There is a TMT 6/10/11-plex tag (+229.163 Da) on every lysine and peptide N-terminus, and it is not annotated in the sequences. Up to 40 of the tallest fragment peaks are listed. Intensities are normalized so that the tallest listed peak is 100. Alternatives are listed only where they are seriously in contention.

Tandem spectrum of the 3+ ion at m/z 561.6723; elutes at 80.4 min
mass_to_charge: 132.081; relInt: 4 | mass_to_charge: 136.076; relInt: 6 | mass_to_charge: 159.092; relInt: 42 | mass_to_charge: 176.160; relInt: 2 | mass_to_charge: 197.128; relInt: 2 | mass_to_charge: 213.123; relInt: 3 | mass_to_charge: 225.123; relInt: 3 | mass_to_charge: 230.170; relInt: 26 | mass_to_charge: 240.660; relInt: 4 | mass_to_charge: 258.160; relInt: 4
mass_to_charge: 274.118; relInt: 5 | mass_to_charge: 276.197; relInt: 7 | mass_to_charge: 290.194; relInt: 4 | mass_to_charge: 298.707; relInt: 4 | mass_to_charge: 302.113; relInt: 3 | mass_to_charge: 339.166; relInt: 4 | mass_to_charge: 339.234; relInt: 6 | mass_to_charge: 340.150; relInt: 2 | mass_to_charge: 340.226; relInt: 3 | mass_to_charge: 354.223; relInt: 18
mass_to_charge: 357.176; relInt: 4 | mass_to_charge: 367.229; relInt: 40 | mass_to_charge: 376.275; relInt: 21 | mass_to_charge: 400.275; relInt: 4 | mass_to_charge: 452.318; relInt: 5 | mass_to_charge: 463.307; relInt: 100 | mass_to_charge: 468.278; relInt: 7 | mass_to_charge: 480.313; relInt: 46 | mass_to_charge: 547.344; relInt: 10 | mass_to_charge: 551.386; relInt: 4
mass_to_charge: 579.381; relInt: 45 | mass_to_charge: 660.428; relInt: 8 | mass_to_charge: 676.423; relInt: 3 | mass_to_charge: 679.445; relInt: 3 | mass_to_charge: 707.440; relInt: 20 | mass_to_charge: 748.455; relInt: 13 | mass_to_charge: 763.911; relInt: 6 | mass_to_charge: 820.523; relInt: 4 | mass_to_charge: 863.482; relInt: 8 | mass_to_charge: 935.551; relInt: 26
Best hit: HLVQLDWVSK
P(correct): 0.99
Modifications: only the fixed ones; Molecular formula: C73[13C]8H129N17[15N]2O19; Calculated mass: 1681.9921 Da; Mass error: +1.8 ppm; Matched intensity: 86%; Bonds covered: 8 of 9; Protein's organism: Drosophila melanogaster; Residues whose order the peaks leave open: W7-V8
Annotated peaks:
m/z 376.275: y1
m/z 463.307: y2
m/z 748.455: y4
m/z 863.482: y5
m/z 367.229: b1
m/z 480.313: b2
m/z 240.660: b2++
m/z 579.381: b3
m/z 290.194: b3++
m/z 707.440: b4
m/z 354.223: b4++
m/z 820.523: b5
m/z 935.551: b6
m/z 468.278: b6++
m/z 339.234: a1
m/z 452.318: a2
m/z 551.386: a3
m/z 679.445: a4
m/z 274.118: int. DW-CO
m/z 302.113: int. DW
m/z 357.176: int. QLD
m/z 159.092: W immonium
m/z 230.170: intact tag

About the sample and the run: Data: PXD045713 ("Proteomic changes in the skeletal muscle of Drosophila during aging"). Organism(s): Drosophila melanogaster. Sample details: run type: fraction series; strain: w1118; material: thorax (skeletal muscle), male; mixed conditions: age 1 week and 8 weeks; fraction: 8. Peptides were generated by digestion with trypsin. Instrument: Orbitrap Fusion; fragmentation: HCD.